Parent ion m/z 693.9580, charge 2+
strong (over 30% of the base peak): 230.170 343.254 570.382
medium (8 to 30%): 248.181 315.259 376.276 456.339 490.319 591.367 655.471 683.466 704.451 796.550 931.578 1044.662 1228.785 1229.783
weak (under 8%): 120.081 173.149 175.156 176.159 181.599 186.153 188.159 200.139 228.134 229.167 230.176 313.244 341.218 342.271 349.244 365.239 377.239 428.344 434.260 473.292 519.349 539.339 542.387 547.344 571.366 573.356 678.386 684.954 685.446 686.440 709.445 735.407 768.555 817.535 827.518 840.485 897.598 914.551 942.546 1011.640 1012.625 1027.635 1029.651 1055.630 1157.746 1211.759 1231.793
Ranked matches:
#1 [TMT6plex]-ILNILTNK[TMT6plex] (99%)
Mods: a TMT 6/10/11-plex tag on the N-terminus and a TMT 6/10/11-plex tag on K8
Theoretical neutral mass: 1385.9012 Da
Precursor error: +0.2 ppm
Bonds covered: 7 of 7
Protein: Neurobeachin (Nbea, A0A8I6AP41)
Peak annotations: 230.170 [tag ion] | 570.382 [b3] | 343.254 [b1] | 315.259 [a1] | 591.367 [y3] | 704.451 [y4] | 456.339 [b2] | 683.466 [b4] | 376.276 [y1] | 490.319 [y2] | 1044.662 [y7] | 796.550 [b5] | 655.471 [a4] | 931.578 [y6] | 817.535 [y5] | 228.134 [int. LN] | 685.446 [parent-NH3^2] | 897.598 [b6] | 542.387 [a3] | 341.218 [int. LNI] | 200.139 [int. LN-CO] | 428.344 [a2] | 1011.640 [b7] | 914.551 [y6-NH3] | 473.292 [y2-NH3] | 1027.635 [y7-NH3] | 684.954 [parent-H2O^2] | 573.356 [y3-H2O] | 768.555 [a5] | 686.440 [y4-H2O]

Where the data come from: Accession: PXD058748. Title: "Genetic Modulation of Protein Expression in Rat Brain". Source species: Rattus norvegicus. Conditions of this sample: material: whole brain. The protease here was trypsin. The measurements used Orbitrap Fusion as the mass spectrometer and HCD for fragmentation.